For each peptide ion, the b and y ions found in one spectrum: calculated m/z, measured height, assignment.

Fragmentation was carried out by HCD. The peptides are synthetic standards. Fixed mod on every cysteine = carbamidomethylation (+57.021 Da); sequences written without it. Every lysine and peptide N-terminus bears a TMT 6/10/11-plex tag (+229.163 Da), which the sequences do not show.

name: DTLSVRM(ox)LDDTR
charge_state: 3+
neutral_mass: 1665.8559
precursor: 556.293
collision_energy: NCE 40
mass_to_charge: [175.1190, 276.1666, 345.1971, 391.1936, 446.2448, 451.2689, 506.2205, 559.3289, 619.3046, 646.3609, 696.3555, 745.4293]
i: [0.17, 1.00, 0.07, 0.06, 0.09, 0.06, 0.03, 0.08, 0.03, 0.14, 0.02, 0.05]
ann: ["y1", "y2", "b1", "y3", "b2", "b6²⁺", "y4", "b3", "y5", "b4", "b10²⁺", "b5"]

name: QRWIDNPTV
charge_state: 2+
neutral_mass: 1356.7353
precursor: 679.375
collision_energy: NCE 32
mass_to_charge: [316.1867, 464.7637, 521.7852, 570.3116, 620.8354, 928.5202, 1042.5631]
i: [0.20, 1.00, 0.40, 0.30, 0.50, 0.20, 0.10]
ann: ["y3", "b5²⁺", "b6²⁺", "b7²⁺", "b8²⁺", "b5", "b6"]

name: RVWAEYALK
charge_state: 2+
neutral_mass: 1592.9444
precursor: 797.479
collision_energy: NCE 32
mass_to_charge: [376.2757, 386.2713, 485.3397, 489.3598, 553.3032, 560.3969, 723.4603, 742.4562, 852.5028, 871.4988, 923.5400, 1105.5992, 1109.6193, 1208.6876, 1218.6832]
i: [1.00, 0.54, 0.09, 0.28, 0.07, 0.19, 0.45, 0.16, 0.13, 0.34, 0.12, 0.12, 0.24, 0.30, 0.22]
ann: ["y1", "b1", "b2", "y2", "b7²⁺", "y3", "y4", "b4", "y5", "b5", "y6", "b7", "y7", "y8", "b8"]

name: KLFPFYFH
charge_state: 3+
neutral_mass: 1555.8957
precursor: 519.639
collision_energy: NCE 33
mass_to_charge: [156.0768, 294.2177, 303.1452, 350.7597, 424.2939, 466.2085, 472.8203, 546.3545, 587.4281, 627.8862, 700.5121, 701.4204, 847.5806, 1091.7018, 1254.7651]
i: [0.93, 0.03, 0.17, 0.07, 0.45, 0.03, 0.07, 0.96, 0.02, 1.00, 0.01, 0.36, 0.06, 0.03, 0.02]
ann: ["y1", "b1²⁺", "y2", "b2²⁺", "b3²⁺", "y3", "b4²⁺", "b5²⁺", "b1", "b6²⁺", "b2", "b7²⁺", "b3", "b5", "b6"]

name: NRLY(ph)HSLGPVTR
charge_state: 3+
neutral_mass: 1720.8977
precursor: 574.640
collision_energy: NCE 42
mass_to_charge: [175.1190, 250.6608, 276.1666, 307.2028, 344.2131, 428.7176, 472.2878, 497.2471, 529.3093, 540.7631, 597.3051, 625.8159, 642.3933, 729.4254, 856.4280, 866.4843, 993.4869]
i: [1.00, 0.35, 0.12, 0.12, 0.07, 0.26, 0.22, 0.31, 0.58, 0.37, 0.08, 0.52, 0.29, 0.50, 0.12, 0.13, 0.09]
ann: ["y1", "b2²⁺", "y2", "b3²⁺", "b1", "b4²⁺", "y4", "b5²⁺", "y5", "b6²⁺", "b7²⁺", "b8²⁺", "y6", "y7", "b4", "y8", "b5"]